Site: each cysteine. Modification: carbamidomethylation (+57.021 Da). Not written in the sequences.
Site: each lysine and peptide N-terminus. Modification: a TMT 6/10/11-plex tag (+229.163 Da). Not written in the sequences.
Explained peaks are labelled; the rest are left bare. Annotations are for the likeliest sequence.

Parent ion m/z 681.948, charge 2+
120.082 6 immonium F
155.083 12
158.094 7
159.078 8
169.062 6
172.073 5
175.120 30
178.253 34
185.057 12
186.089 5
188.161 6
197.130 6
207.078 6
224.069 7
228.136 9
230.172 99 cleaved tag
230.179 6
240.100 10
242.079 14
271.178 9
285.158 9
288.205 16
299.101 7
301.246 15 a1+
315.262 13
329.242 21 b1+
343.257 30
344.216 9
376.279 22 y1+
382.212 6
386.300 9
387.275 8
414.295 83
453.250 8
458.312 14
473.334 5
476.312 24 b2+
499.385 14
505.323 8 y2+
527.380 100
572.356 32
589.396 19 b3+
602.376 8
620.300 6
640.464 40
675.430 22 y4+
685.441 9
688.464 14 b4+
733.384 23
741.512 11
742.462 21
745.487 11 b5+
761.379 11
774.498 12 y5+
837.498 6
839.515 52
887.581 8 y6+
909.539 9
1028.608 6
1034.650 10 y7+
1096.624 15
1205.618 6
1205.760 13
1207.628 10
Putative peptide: VFLVGLEK
Conf.: near certain
Mods: only the fixed ones
Theoretical neutral mass: 1361.8688 Da
Explained intensity: 27%
Cleavages seen: 7 of 7
Measured neutral mass: 1361.881 Da
Peptide ends: one end was not made by the enzyme
Residues whose order the peaks leave open: none

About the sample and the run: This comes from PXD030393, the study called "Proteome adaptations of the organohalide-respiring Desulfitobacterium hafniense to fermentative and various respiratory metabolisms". The sample was taken from Desulfitobacterium hafniense DCB-2. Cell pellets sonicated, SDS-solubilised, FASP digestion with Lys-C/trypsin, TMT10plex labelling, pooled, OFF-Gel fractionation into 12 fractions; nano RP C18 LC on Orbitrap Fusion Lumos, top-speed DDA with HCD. The sample: strain: DCB-2; material: cells; extract: OFF-Gel peptide fraction; fraction: 07. The peptides result from digestion with trypsin. Data were collected with HCD fragmentation on Orbitrap Fusion Lumos.